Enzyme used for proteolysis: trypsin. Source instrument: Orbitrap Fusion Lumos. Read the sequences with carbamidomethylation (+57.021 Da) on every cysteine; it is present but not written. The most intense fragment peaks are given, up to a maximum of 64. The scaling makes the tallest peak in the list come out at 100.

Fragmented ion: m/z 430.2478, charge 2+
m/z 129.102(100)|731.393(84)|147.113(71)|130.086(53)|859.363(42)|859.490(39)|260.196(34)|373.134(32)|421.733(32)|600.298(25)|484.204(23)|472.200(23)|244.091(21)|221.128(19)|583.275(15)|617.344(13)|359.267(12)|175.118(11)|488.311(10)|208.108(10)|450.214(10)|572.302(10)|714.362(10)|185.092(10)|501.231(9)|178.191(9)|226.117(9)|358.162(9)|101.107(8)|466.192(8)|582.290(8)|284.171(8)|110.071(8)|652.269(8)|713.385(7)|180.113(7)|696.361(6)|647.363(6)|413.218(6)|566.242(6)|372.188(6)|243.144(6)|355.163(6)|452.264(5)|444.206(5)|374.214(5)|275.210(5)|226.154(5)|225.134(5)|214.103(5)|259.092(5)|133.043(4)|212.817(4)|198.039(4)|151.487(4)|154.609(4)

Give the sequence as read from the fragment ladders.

The neutral mass of the precursor (m/z 430.2478, 2+) is 858.481 Da.

y series, C-terminal end first, starting from the mass of water plus a proton (19.018):
y1 147.113: +128.095 = K
y2 260.196: +113.083 = L/I
y3 359.267: +99.071 = V
y4 488.311: +129.044 = E
y5 617.344: +129.033 = E
y6 731.393: +114.049 = N
From the last y ion to the intact peptide (MH+): 128.10 = K

With a proton (1.007) as the starting point, the b ladder from the N-terminus reads:
b2 243.144: +242.137 = a gap that could be E + L/I, or K + N
b3 372.188: +129.044 = E
b4 501.231: +129.043 = E
b5 600.298: +99.067 = V
b6 713.385: +113.087 = L/I
Last b -> MH+ - H2O (whole peptide): 128.09 = K

Assigned peptide KNEEVLK, theoretical mass 858.481 Da. Note that the steps do not separate L from I.

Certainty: 0.99
Annotated peaks:
a1: 101.107
y1-H2O: 129.102
y1-NH3: 130.086
y1: 147.113
b2-H2O: 225.134
b2-NH3: 226.117
b2: 243.144
int. NE: 244.091
int. EE: 259.092
y2: 260.196
b3-NH3: 355.163
int. EEV: 358.162
y3: 359.267
b3: 372.188
int. NEE: 373.134
prec-NH3^2: 421.733
int. NEEV: 472.200
b4-NH3: 484.204
y4: 488.311
b4: 501.231
a5: 572.302
b5-H2O: 582.290
b5-NH3: 583.275
b5: 600.298
y5: 617.344
b6-NH3: 696.361
b6: 713.385
y6-NH3: 714.362
y6: 731.393
prec: 859.490